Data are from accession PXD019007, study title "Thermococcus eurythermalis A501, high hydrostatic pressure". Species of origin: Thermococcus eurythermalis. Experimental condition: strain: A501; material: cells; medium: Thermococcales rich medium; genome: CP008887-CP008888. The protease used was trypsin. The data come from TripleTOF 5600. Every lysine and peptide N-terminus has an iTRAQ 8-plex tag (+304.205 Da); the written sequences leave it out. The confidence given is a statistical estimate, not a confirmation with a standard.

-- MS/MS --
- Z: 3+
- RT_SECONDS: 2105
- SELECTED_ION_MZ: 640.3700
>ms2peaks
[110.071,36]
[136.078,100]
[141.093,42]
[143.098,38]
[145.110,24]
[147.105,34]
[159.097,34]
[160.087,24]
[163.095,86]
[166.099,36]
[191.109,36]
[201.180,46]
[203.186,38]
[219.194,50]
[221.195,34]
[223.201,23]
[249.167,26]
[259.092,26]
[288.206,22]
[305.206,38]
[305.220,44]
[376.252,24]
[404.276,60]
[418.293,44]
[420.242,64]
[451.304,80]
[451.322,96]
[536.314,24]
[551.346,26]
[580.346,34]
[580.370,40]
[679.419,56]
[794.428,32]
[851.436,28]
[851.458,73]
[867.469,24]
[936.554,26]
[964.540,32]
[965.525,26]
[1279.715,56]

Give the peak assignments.
451.32 (y1), 580.37 (y2), 404.28 (b1), 551.35 (b2), 679.42 (b3), 794.43 (b4), 851.46 (b5), 964.54 (b6), 136.08 (Y immonium)

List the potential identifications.
VFQDGIYIVEK
Probability correct: 99%
Other candidates: none in contention

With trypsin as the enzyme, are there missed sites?
There are none.